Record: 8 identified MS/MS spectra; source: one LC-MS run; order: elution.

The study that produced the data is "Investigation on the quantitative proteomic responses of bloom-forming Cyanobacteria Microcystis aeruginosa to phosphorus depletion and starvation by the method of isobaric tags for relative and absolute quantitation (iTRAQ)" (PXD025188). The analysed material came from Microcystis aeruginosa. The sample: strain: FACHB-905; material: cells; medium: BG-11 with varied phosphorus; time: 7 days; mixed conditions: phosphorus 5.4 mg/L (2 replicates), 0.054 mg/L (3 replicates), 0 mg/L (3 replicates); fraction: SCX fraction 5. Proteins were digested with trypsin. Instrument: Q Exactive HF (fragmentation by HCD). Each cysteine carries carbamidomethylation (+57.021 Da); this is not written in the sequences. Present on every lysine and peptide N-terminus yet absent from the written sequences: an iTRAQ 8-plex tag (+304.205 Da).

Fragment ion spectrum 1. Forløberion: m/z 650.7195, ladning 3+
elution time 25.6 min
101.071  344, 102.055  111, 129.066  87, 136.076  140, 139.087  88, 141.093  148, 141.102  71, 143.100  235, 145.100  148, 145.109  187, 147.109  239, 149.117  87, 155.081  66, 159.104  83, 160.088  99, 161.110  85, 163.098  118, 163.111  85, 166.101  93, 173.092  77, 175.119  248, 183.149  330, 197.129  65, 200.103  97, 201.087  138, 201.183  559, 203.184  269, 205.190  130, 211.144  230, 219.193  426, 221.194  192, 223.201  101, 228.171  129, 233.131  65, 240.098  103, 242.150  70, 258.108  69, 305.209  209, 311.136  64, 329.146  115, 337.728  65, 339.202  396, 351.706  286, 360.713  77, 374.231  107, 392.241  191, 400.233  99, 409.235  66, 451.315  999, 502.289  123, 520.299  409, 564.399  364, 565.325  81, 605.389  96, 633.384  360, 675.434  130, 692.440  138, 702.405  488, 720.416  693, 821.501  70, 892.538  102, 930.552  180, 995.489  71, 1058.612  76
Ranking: {"SQLSPLQAEQIK": 0.99}
Theoretical neutral mass: 1949.1407 Da
Peak identities:
101.071  344 = imm(Q), 102.055  111 = imm(E), 129.066  87 = ?, 136.076  140 = ?, 139.087  88 = ?, 141.093  148 = ?, 141.102  71 = ?, 143.100  235 = ?, 145.100  148 = ?, 145.109  187 = ?, 147.109  239 = ?, 149.117  87 = ?, 155.081  66 = ?, 159.104  83 = ?, 160.088  99 = ?, 161.110  85 = ?, 163.098  118 = ?, 163.111  85 = ?, 166.101  93 = ?, 173.092  77 = ?, 175.119  248 = ?, 183.149  330 = ?, 197.129  65 = ?, 200.103  97 = ?, 201.087  138 = ?, 201.183  559 = ?, 203.184  269 = ?, 205.190  130 = ?, 211.144  230 = ?, 219.193  426 = ?, 221.194  192 = ?, 223.201  101 = ?, 228.171  129 = ?, 233.131  65 = ?, 240.098  103 = ?, 242.150  70 = ?, 258.108  69 = ?, 305.209  209 = intact tag, 311.136  64 = int(QAE-H2O), 329.146  115 = int(QAE), 337.728  65 = ?, 339.202  396 = int(PLQ), 351.706  286 = ?, 360.713  77 = ?, 374.231  107 = ?, 392.241  191 = b1+, 400.233  99 = ?, 409.235  66 = ?, 451.315  999 = y1+, 502.289  123 = b2-H2O+, 520.299  409 = b2+, 564.399  364 = y2+, 565.325  81 = ?, 605.389  96 = a3+, 633.384  360 = b3+, 675.434  130 = y3-NH3+, 692.440  138 = ?, 702.405  488 = b4-H2O+, 720.416  693 = b4+, 821.501  70 = y4+, 892.538  102 = y5+, 930.552  180 = b6+, 995.489  71 = ?, 1058.612  76 = b7+

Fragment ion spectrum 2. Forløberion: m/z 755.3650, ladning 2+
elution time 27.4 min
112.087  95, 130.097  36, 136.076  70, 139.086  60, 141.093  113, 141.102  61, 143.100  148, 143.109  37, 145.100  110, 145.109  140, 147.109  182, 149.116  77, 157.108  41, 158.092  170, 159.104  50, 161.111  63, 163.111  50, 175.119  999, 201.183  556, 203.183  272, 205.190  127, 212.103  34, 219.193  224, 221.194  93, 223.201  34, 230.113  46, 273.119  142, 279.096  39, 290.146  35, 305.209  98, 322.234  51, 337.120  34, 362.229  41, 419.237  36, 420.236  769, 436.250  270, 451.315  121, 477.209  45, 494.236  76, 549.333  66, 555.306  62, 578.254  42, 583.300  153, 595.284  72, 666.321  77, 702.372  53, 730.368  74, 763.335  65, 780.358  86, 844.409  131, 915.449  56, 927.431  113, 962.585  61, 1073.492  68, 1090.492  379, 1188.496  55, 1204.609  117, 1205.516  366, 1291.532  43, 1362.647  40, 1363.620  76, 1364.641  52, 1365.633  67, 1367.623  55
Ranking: {"DYFNATGFDR": 0.99}
Theoretical neutral mass: 1508.7203 Da
Peak identities:
112.087  95 = imm(R-NH3), 130.097  36 = ?, 136.076  70 = imm(Y), 139.086  60 = ?, 141.093  113 = ?, 141.102  61 = ?, 143.100  148 = ?, 143.109  37 = ?, 145.100  110 = ?, 145.109  140 = ?, 147.109  182 = ?, 149.116  77 = ?, 157.108  41 = y1-H2O+, 158.092  170 = y1-NH3+, 159.104  50 = ?, 161.111  63 = ?, 163.111  50 = ?, 175.119  999 = y1+, 201.183  556 = ?, 203.183  272 = ?, 205.190  127 = ?, 212.103  34 = int(ATG-H2O), 219.193  224 = ?, 221.194  93 = ?, 223.201  34 = ?, 230.113  46 = int(ATG), 273.119  142 = y2-NH3+, 279.096  39 = ?, 290.146  35 = y2+, 305.209  98 = ?, 322.234  51 = ?, 337.120  34 = ?, 362.229  41 = ?, 419.237  36 = ?, 420.236  769 = b1+, 436.250  270 = ?, 451.315  121 = ?, 477.209  45 = y4-NH3+, 494.236  76 = y4+, 549.333  66 = ?, 555.306  62 = a2+, 578.254  42 = y5-NH3+, 583.300  153 = b2+, 595.284  72 = y5+, 666.321  77 = y6+, 702.372  53 = a3+, 730.368  74 = b3+, 763.335  65 = y7-NH3+, 780.358  86 = y7+, 844.409  131 = b4+, 915.449  56 = b5+, 927.431  113 = y8+, 962.585  61 = ?, 1073.492  68 = ?, 1090.492  379 = y9+, 1188.496  55 = ?, 1204.609  117 = ?, 1205.516  366 = ?, 1291.532  43 = ?, 1362.647  40 = ?, 1363.620  76 = ?, 1364.641  52 = ?, 1365.633  67 = ?, 1367.623  55 = ?

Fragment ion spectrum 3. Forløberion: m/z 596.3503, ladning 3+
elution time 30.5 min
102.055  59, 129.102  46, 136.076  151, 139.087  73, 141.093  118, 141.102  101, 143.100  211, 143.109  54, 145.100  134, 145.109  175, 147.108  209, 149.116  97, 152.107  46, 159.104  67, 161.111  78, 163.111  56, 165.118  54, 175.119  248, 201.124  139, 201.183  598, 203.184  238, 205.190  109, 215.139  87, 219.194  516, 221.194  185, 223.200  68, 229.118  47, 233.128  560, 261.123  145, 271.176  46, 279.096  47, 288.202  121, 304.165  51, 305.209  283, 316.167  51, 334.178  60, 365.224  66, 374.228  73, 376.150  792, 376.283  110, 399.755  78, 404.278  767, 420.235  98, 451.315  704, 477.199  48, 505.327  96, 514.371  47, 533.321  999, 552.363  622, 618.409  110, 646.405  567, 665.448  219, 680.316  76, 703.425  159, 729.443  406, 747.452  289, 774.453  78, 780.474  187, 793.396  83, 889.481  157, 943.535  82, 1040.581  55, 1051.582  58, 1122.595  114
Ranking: {"VELTPYDLTK": 0.99}
Theoretical neutral mass: 1786.0338 Da
Peak identities:
102.055  59 = imm(E), 129.102  46 = ?, 136.076  151 = imm(Y), 139.087  73 = ?, 141.093  118 = ?, 141.102  101 = ?, 143.100  211 = ?, 143.109  54 = ?, 145.100  134 = ?, 145.109  175 = ?, 147.108  209 = ?, 149.116  97 = ?, 152.107  46 = ?, 159.104  67 = ?, 161.111  78 = ?, 163.111  56 = ?, 165.118  54 = ?, 175.119  248 = ?, 201.124  139 = int(DL-CO), 201.183  598 = ?, 203.184  238 = ?, 205.190  109 = ?, 215.139  87 = int(LT), 219.194  516 = ?, 221.194  185 = ?, 223.200  68 = ?, 229.118  47 = int(DL), 233.128  560 = int(PY-CO), 261.123  145 = int(PY), 271.176  46 = ?, 279.096  47 = int(YD), 288.202  121 = ?, 304.165  51 = ?, 305.209  283 = intact tag, 316.167  51 = ?, 334.178  60 = ?, 365.224  66 = ?, 374.228  73 = ?, 376.150  792 = int(PYD), 376.283  110 = a1+, 399.755  78 = ?, 404.278  767 = b1+, 420.235  98 = ?, 451.315  704 = y1+, 477.199  48 = int(TPYD), 505.327  96 = a2+, 514.371  47 = ?, 533.321  999 = b2+, 552.363  622 = y2+, 618.409  110 = a3+, 646.405  567 = b3+, 665.448  219 = y3+, 680.316  76 = ?, 703.425  159 = ?, 729.443  406 = b4-H2O+, 747.452  289 = b4+, 774.453  78 = ?, 780.474  187 = y4+, 793.396  83 = ?, 889.481  157 = ?, 943.535  82 = y5+, 1040.581  55 = y6+, 1051.582  58 = ?, 1122.595  114 = b7+

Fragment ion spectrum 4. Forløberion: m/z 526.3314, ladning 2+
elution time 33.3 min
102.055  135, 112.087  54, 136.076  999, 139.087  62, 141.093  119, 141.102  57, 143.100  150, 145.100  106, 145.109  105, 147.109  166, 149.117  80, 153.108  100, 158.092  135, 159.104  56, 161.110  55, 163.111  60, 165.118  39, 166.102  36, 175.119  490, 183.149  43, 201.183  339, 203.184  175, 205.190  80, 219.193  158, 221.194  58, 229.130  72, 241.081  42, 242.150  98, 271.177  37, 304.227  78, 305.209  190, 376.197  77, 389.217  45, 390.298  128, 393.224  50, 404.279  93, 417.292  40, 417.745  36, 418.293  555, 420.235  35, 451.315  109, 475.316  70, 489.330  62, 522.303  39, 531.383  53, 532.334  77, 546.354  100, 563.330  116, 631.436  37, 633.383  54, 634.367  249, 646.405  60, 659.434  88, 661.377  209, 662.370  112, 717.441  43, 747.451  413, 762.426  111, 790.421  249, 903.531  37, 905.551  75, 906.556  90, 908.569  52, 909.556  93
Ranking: {"IAGLFAR": 0.98}
Theoretical neutral mass: 1050.6493 Da
Peak identities:
102.055  135 = ?, 112.087  54 = imm(R-NH3), 136.076  999 = ?, 139.087  62 = ?, 141.093  119 = ?, 141.102  57 = ?, 143.100  150 = ?, 145.100  106 = ?, 145.109  105 = ?, 147.109  166 = ?, 149.117  80 = ?, 153.108  100 = ?, 158.092  135 = y1-NH3+, 159.104  56 = ?, 161.110  55 = ?, 163.111  60 = ?, 165.118  39 = ?, 166.102  36 = ?, 175.119  490 = y1+, 183.149  43 = ?, 201.183  339 = ?, 203.184  175 = ?, 205.190  80 = ?, 219.193  158 = ?, 221.194  58 = ?, 229.130  72 = y2-NH3+, 241.081  42 = ?, 242.150  98 = int(AGL), 271.177  37 = ?, 304.227  78 = ?, 305.209  190 = ?, 376.197  77 = y3-NH3+, 389.217  45 = int(AGLF), 390.298  128 = a1+, 393.224  50 = y3+, 404.279  93 = ?, 417.292  40 = ?, 417.745  36 = ?, 418.293  555 = b1+, 420.235  35 = ?, 451.315  109 = ?, 475.316  70 = ?, 489.330  62 = b2+, 522.303  39 = ?, 531.383  53 = ?, 532.334  77 = ?, 546.354  100 = b3+, 563.330  116 = y5+, 631.436  37 = ?, 633.383  54 = ?, 634.367  249 = y6+, 646.405  60 = ?, 659.434  88 = b4+, 661.377  209 = ?, 662.370  112 = ?, 717.441  43 = ?, 747.451  413 = ?, 762.426  111 = ?, 790.421  249 = ?, 903.531  37 = ?, 905.551  75 = ?, 906.556  90 = ?, 908.569  52 = ?, 909.556  93 = ?

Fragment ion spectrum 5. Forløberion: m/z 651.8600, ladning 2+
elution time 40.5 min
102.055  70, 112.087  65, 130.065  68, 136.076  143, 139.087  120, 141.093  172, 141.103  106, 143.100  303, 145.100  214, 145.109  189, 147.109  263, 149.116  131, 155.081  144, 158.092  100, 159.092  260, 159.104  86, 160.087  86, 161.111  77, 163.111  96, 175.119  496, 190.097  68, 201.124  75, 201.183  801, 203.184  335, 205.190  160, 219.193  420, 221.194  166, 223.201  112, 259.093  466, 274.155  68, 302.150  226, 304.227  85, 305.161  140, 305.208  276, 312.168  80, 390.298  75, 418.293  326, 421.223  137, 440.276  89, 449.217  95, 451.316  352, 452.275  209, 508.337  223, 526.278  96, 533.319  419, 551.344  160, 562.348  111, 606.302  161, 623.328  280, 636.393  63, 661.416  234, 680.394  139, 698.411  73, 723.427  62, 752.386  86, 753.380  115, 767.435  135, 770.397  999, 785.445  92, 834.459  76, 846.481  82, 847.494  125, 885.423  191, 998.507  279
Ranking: {"IDFPGFFR": 0.99}
Theoretical neutral mass: 1301.7075 Da
Peak identities:
102.055  70 = ?, 112.087  65 = imm(R-NH3), 130.065  68 = ?, 136.076  143 = ?, 139.087  120 = ?, 141.093  172 = ?, 141.103  106 = ?, 143.100  303 = ?, 145.100  214 = ?, 145.109  189 = ?, 147.109  263 = ?, 149.116  131 = ?, 155.081  144 = ?, 158.092  100 = y1-NH3+, 159.092  260 = ?, 159.104  86 = ?, 160.087  86 = ?, 161.111  77 = ?, 163.111  96 = ?, 175.119  496 = y1+, 190.097  68 = ?, 201.124  75 = ?, 201.183  801 = ?, 203.184  335 = ?, 205.190  160 = ?, 219.193  420 = ?, 221.194  166 = ?, 223.201  112 = ?, 259.093  466 = ?, 274.155  68 = ?, 302.150  226 = int(FPG), 304.227  85 = ?, 305.161  140 = y2-NH3+, 305.208  276 = ?, 312.168  80 = y5++, 390.298  75 = a1+, 418.293  326 = b1+, 421.223  137 = ?, 440.276  89 = ?, 449.217  95 = int(FPGF), 451.316  352 = ?, 452.275  209 = ?, 508.337  223 = ?, 526.278  96 = y4+, 533.319  419 = b2+, 551.344  160 = ?, 562.348  111 = ?, 606.302  161 = y5-NH3+, 623.328  280 = y5+, 636.393  63 = ?, 661.416  234 = ?, 680.394  139 = b3+, 698.411  73 = ?, 723.427  62 = ?, 752.386  86 = ?, 753.380  115 = y6-NH3+, 767.435  135 = ?, 770.397  999 = y6+, 785.445  92 = ?, 834.459  76 = b5+, 846.481  82 = ?, 847.494  125 = ?, 885.423  191 = y7+, 998.507  279 = ?

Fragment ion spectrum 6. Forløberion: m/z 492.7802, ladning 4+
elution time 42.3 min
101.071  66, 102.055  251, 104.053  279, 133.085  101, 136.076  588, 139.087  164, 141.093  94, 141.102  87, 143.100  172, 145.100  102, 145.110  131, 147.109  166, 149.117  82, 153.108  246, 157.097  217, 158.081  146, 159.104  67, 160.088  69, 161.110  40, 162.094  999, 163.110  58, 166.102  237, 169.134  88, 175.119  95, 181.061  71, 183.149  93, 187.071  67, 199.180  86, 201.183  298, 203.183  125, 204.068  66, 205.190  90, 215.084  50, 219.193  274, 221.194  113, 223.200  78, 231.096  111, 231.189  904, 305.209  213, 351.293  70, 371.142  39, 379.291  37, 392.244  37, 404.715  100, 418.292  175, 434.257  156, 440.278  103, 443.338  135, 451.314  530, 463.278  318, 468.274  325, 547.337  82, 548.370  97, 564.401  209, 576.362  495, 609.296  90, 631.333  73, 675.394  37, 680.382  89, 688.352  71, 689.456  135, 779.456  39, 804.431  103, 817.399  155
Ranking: {"YYGEMTELLLK": 0.95}
Theoretical neutral mass: 1967.0899 Da
Peak identities:
101.071  66 = ?, 102.055  251 = imm(E), 104.053  279 = imm(M), 133.085  101 = ?, 136.076  588 = imm(Y), 139.087  164 = ?, 141.093  94 = ?, 141.102  87 = ?, 143.100  172 = ?, 145.100  102 = ?, 145.110  131 = ?, 147.109  166 = ?, 149.117  82 = ?, 153.108  246 = ?, 157.097  217 = ?, 158.081  146 = ?, 159.104  67 = ?, 160.088  69 = ?, 161.110  40 = ?, 162.094  999 = ?, 163.110  58 = ?, 166.102  237 = ?, 169.134  88 = ?, 175.119  95 = ?, 181.061  71 = ?, 183.149  93 = ?, 187.071  67 = ?, 199.180  86 = ?, 201.183  298 = ?, 203.183  125 = ?, 204.068  66 = ?, 205.190  90 = ?, 215.084  50 = ?, 219.193  274 = ?, 221.194  113 = ?, 223.200  78 = ?, 231.096  111 = ?, 231.189  904 = ?, 305.209  213 = intact tag, 351.293  70 = ?, 371.142  39 = ?, 379.291  37 = ?, 392.244  37 = ?, 404.715  100 = ?, 418.292  175 = ?, 434.257  156 = ?, 440.278  103 = a1+, 443.338  135 = ?, 451.314  530 = y1+, 463.278  318 = ?, 468.274  325 = b1+, 547.337  82 = ?, 548.370  97 = ?, 564.401  209 = y2+, 576.362  495 = y7++, 609.296  90 = ?, 631.333  73 = b2+, 675.394  37 = ?, 680.382  89 = ?, 688.352  71 = b3+, 689.456  135 = ?, 779.456  39 = ?, 804.431  103 = ?, 817.399  155 = b4+

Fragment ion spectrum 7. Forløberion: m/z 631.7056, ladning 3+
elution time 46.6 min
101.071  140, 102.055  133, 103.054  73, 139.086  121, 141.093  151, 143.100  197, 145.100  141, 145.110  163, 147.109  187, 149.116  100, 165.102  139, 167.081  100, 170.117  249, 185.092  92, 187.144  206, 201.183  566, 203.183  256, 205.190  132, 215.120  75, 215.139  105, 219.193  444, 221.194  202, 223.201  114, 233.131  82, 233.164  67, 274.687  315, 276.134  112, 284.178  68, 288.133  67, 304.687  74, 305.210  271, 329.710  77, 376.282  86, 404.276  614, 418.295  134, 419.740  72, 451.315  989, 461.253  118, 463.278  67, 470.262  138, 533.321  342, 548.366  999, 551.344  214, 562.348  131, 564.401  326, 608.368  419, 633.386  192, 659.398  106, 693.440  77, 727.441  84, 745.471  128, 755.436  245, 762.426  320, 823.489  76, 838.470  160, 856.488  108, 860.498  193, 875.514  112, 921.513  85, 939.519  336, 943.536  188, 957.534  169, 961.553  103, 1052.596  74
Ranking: {"VFGFTTLFQPK": 0.99}
Theoretical neutral mass: 1892.1021 Da
Peak identities:
101.071  140 = imm(Q), 102.055  133 = ?, 103.054  73 = ?, 139.086  121 = ?, 141.093  151 = ?, 143.100  197 = ?, 145.100  141 = ?, 145.110  163 = ?, 147.109  187 = ?, 149.116  100 = ?, 165.102  139 = ?, 167.081  100 = ?, 170.117  249 = ?, 185.092  92 = ?, 187.144  206 = ?, 201.183  566 = ?, 203.183  256 = ?, 205.190  132 = ?, 215.120  75 = ?, 215.139  105 = ?, 219.193  444 = ?, 221.194  202 = ?, 223.201  114 = ?, 233.131  82 = ?, 233.164  67 = ?, 274.687  315 = y2++, 276.134  112 = ?, 284.178  68 = ?, 288.133  67 = ?, 304.687  74 = ?, 305.210  271 = intact tag, 329.710  77 = ?, 376.282  86 = a1+, 404.276  614 = b1+, 418.295  134 = ?, 419.740  72 = ?, 451.315  989 = y1+, 461.253  118 = ?, 463.278  67 = ?, 470.262  138 = ?, 533.321  342 = ?, 548.366  999 = y2+, 551.344  214 = b2+, 562.348  131 = ?, 564.401  326 = ?, 608.368  419 = b3+, 633.386  192 = ?, 659.398  106 = y3-NH3+, 693.440  77 = ?, 727.441  84 = a4+, 745.471  128 = ?, 755.436  245 = b4+, 762.426  320 = ?, 823.489  76 = y4+, 838.470  160 = b5-H2O+, 856.488  108 = b5+, 860.498  193 = ?, 875.514  112 = ?, 921.513  85 = ?, 939.519  336 = b6-H2O+, 943.536  188 = ?, 957.534  169 = b6+, 961.553  103 = ?, 1052.596  74 = b7-H2O+

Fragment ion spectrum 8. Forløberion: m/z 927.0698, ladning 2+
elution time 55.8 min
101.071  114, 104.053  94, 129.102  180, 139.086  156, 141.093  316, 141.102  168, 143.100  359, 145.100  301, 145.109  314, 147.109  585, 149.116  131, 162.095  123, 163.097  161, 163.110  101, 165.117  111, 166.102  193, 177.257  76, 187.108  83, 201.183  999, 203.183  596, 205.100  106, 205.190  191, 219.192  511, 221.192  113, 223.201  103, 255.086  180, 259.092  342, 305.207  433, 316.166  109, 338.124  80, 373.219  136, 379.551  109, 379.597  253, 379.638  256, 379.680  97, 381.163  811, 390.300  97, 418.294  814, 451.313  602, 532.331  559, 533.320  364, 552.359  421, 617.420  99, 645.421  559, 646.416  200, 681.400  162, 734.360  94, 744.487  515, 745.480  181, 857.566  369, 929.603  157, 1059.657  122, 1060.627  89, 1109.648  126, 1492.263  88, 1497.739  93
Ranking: {"INLVLAMLETK": 0.99}
Theoretical neutral mass: 1852.1317 Da
Peak identities:
101.071  114 = ?, 104.053  94 = imm(M), 129.102  180 = ?, 139.086  156 = ?, 141.093  316 = ?, 141.102  168 = ?, 143.100  359 = ?, 145.100  301 = ?, 145.109  314 = ?, 147.109  585 = ?, 149.116  131 = ?, 162.095  123 = ?, 163.097  161 = ?, 163.110  101 = ?, 165.117  111 = ?, 166.102  193 = ?, 177.257  76 = ?, 187.108  83 = ?, 201.183  999 = ?, 203.183  596 = ?, 205.100  106 = ?, 205.190  191 = ?, 219.192  511 = ?, 221.192  113 = ?, 223.201  103 = ?, 255.086  180 = ?, 259.092  342 = ?, 305.207  433 = intact tag, 316.166  109 = int(LAM), 338.124  80 = ?, 373.219  136 = ?, 379.551  109 = ?, 379.597  253 = ?, 379.638  256 = ?, 379.680  97 = ?, 381.163  811 = ?, 390.300  97 = a1+, 418.294  814 = b1+, 451.313  602 = y1+, 532.331  559 = b2+, 533.320  364 = ?, 552.359  421 = y2+, 617.420  99 = a3+, 645.421  559 = b3+, 646.416  200 = ?, 681.400  162 = y3+, 734.360  94 = ?, 744.487  515 = b4+, 745.480  181 = ?, 857.566  369 = b5+, 929.603  157 = ?, 1059.657  122 = b7+, 1060.627  89 = ?, 1109.648  126 = y7+, 1492.263  88 = ?, 1497.739  93 = ?